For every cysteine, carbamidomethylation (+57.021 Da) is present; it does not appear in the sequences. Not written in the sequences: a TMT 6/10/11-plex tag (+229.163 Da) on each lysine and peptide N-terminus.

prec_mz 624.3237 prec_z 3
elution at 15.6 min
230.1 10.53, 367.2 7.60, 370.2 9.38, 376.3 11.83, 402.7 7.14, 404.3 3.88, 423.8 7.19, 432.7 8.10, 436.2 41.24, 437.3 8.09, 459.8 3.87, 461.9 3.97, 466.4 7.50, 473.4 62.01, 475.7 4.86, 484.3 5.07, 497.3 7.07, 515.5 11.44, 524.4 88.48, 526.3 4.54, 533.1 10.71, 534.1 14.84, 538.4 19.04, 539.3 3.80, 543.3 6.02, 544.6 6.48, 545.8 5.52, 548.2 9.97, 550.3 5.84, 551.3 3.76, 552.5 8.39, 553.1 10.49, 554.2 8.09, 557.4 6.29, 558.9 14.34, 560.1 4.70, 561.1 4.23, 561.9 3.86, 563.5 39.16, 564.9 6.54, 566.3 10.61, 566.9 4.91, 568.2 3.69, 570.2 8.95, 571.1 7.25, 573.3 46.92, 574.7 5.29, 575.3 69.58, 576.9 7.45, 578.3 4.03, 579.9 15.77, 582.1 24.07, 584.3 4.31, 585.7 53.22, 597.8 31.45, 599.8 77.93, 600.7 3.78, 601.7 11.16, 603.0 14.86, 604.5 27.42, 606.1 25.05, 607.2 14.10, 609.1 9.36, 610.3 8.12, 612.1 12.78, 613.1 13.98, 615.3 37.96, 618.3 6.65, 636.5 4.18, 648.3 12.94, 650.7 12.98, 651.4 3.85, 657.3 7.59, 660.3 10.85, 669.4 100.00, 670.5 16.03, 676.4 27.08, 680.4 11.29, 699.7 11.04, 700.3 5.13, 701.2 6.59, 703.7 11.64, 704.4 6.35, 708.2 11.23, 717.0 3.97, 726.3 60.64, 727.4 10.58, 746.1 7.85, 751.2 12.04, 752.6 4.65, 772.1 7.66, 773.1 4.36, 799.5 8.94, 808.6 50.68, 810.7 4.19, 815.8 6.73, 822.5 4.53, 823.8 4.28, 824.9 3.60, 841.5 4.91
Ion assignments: y1 +K = 376.3, y2 +P = 473.4, y4 +PV = 669.4, y5 +G = 726.3, y6 +D = 841.5, y8(2+) +RQ = 563.5, b1 +H = 367.2, b2 +S(+79.97) = 534.1, b4 +PD = 746.1, b7(2+) +RQD = 573.3, b2-H3PO4 = 436.2, b4-H3PO4 = 648.3, b5-H3PO4(2+) = 402.7, b7-H3PO4(2+) = 524.4, b8(2+) or b9-H3PO4(2+) = 601.7, b10-H3PO4(2+) or b9(2+) = 650.7, b10(2+) or b11-H3PO4(2+) = 699.7, b2-H3PO4+i = 437.3, y4+i = 670.5, y5+i = 727.4
Putative IDs:
1. HS(+79.97)PDRQDGPVPK 0.99
Elemental formula: C72[13C]8H130N21[15N]2O26P | Mass error: -0.6 ppm | Bond coverage: 8 of 11 | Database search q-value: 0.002 | Observed mass: 1869.949 Da | Residues the ladder does not order: P3-D4, R5-Q6, P9-V10

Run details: The sample analysed here came from Mus musculus. Sample details: strain: Collaborative Cross strains (mixed in multiplex); material: liver; treatment: fasted 6 hours; extract: Fe-NTA phosphopeptide enrichment; multiplexed samples: male and female mice of 58 Collaborative Cross strains plus pooled reference. The proteins were cleaved with trypsin. Peptides were fragmented with CID. Fragment masses are of low resolution, good to about 0.5 m/z.